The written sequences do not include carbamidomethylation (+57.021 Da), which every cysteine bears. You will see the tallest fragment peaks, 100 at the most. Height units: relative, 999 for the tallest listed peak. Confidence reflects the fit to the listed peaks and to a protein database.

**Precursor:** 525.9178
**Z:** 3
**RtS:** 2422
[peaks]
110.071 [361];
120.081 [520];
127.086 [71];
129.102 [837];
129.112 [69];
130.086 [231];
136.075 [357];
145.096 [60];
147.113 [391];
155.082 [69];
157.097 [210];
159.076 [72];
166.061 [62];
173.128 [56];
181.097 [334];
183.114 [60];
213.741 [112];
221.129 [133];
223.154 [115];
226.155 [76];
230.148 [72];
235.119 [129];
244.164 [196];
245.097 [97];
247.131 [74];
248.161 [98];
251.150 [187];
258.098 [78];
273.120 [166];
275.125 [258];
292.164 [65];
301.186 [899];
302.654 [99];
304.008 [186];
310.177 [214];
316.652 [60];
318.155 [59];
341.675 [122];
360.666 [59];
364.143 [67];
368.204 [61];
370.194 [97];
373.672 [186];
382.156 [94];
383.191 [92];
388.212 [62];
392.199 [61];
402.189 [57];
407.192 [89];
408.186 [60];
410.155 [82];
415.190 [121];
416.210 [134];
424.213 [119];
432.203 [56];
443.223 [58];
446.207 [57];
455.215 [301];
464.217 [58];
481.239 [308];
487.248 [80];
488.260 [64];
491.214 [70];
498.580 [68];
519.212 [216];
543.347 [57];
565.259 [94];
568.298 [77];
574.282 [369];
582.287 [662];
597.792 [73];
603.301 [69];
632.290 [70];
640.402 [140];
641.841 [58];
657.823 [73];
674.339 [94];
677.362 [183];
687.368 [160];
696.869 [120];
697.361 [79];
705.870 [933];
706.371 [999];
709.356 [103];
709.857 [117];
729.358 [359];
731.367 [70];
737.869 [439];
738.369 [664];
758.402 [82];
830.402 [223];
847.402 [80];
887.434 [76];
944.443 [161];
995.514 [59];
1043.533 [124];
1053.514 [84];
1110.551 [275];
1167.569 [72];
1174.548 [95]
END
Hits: {"M(ox)PHHINTFTGNYK": "high, 99%"}
Molecular formula: C70H102N20O20S
Explained intensity: 41%
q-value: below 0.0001
Precursor neutral mass: 1574.732 Da
Order taken from the database: M1-P2
Peak annotations:
ion	m/z
immonium H	110.071
immonium F	120.081
y1-H2O	129.102
y1-NH3	130.086
immonium Y	136.075
y1	147.113
b2-CH4SO	181.097
b2	245.097
int TGN	273.120
y2-H2O	292.164
y2	310.177
b5^2	316.652
b3-CH4SO	318.155
b3-H2O	364.143
b6^2	373.672
b3	382.156
y3-NH3	407.192
b7-H2O^2	415.190
y3	424.213
b4-CH4SO	455.215
y4-NH3	464.217
y4	481.239
a4	491.214
b4	519.212
y5-NH3	565.259
b5-CH4SO	568.298
y5	582.287
y10^2	597.792
b5	632.290
y11-NH3^2	657.823
y6	729.358
y7	830.402
b7	847.402
y8	944.443

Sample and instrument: Species: Helicobacter cinaedi CCUG 18818 = ATCC BAA-847. Experimental condition: strain: ATCC BAA-847. Cleavage enzyme: trypsin. Mass spectrometer used: Q Exactive HF.